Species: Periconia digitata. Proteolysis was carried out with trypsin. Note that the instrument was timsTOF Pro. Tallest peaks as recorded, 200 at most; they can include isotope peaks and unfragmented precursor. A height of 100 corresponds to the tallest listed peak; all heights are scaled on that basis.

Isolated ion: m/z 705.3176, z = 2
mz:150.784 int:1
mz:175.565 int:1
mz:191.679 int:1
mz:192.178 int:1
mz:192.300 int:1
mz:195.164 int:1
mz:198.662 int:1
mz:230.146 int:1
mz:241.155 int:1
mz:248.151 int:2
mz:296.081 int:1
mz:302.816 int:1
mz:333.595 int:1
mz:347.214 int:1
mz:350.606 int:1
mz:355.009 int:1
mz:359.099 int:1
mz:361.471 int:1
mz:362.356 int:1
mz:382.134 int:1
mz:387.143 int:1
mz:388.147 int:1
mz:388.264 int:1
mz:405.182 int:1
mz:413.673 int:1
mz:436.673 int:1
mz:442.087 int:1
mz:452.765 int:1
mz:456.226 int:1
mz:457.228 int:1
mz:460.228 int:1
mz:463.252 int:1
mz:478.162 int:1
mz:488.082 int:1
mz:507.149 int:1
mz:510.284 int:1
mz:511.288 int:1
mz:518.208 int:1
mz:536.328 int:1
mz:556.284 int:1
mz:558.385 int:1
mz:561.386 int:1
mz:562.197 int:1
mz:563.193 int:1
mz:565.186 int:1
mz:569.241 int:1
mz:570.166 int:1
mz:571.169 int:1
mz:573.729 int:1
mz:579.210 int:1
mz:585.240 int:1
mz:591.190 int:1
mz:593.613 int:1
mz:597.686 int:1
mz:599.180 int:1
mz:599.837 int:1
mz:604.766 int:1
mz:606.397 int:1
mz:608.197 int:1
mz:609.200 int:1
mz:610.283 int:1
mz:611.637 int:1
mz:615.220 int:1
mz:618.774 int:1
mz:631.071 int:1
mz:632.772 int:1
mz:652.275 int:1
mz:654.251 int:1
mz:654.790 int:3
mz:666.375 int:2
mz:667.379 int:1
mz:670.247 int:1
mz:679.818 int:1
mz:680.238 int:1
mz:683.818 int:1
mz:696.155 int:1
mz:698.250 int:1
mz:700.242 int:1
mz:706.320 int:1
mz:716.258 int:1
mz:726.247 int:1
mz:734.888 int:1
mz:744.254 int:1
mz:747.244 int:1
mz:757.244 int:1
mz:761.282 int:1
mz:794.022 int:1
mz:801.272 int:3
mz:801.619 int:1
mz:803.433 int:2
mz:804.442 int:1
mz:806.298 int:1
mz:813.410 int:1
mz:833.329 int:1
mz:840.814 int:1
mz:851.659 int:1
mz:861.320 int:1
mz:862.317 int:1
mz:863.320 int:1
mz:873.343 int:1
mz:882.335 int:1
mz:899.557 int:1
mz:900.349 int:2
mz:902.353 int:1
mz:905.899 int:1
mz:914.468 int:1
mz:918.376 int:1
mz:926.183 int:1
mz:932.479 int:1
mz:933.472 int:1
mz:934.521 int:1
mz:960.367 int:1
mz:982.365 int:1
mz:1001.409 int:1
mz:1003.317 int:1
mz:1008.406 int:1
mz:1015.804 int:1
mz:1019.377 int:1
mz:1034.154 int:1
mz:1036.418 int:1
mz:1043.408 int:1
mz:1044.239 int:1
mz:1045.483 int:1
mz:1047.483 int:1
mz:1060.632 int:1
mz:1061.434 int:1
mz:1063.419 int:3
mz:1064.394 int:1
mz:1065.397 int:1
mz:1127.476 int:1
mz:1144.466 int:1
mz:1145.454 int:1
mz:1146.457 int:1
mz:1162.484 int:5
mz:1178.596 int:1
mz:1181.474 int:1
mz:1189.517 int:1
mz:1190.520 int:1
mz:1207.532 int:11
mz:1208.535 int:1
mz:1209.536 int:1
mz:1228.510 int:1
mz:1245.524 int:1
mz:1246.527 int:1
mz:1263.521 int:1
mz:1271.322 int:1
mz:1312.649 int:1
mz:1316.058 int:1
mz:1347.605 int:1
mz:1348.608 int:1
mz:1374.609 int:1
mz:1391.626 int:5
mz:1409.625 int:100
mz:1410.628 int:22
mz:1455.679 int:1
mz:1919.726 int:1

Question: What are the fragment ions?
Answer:
y2-H2O	230.146
int(DEH)	382.134
int(VYVT)	463.252
b4	478.162
y4	510.284
y11++	654.790
y6	666.375
y6 isotope	667.379
a6	716.258
b6-H2O	726.247
b6	744.254
b7	801.272
y7	803.433
y7 isotope	804.442
b8-H2O	882.335
b8	900.349
y8-H2O	914.468
y8	932.479
y9	1047.483
b9	1063.419
b10-H2O	1144.466
b10	1162.484
y10-H2O	1189.517
y10-NH3	1190.520
y10	1207.532
y10 isotope	1208.535
b11-H2O	1245.524
b11-H2O isotope	1246.527
b11	1263.521
p	1409.625
p isotope	1410.628

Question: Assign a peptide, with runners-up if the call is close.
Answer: TTC[+57.0215]DEHGVYVTK
Conf.: 99%

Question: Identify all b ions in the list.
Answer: b4, b6, b7, b8, b9, b10 and b11.

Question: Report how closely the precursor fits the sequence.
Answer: The mass error is -6.1 ppm, as the calculated m/z is 705.3219.

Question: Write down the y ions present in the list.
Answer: y4, y6, y7, y8, y9, y10 and y11.